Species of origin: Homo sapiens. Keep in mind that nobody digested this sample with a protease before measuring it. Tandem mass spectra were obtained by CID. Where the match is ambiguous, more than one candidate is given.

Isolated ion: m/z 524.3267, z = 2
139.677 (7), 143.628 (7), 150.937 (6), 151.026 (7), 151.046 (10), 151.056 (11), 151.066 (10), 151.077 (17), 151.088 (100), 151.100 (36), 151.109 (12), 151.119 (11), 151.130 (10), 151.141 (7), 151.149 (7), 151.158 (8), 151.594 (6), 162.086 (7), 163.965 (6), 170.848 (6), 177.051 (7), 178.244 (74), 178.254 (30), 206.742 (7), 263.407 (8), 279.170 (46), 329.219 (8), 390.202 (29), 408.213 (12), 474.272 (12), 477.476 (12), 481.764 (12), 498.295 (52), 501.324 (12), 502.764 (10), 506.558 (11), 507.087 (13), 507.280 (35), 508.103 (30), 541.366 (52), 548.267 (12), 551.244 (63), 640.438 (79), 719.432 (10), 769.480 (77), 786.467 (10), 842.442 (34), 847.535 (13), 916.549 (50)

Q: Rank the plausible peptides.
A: {"ISKIVVEFL": "firm"}

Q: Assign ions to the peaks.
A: 640.438 [b6], 769.480 [b7], 541.366 [b5], 916.549 [b8], 279.170 [y2], 507.280 [y4], 390.202 [y3-H2O], 847.535 [y7], 408.213 [y3], 719.432 [y6], 329.219 [b3]

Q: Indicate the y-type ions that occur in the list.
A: y2, y3, y4, y6 and y7.

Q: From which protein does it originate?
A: DNA (cytosine-5)-methyltransferase 1 (DNMT1, P26358), residues 508 to 516.

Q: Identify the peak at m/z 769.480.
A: m/z 769.480 is b7: the first 7 residues (ISKIVVE), charge 1+.

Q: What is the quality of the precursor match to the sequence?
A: The m/z calculates to 524.3261, so the error is +1.2 ppm.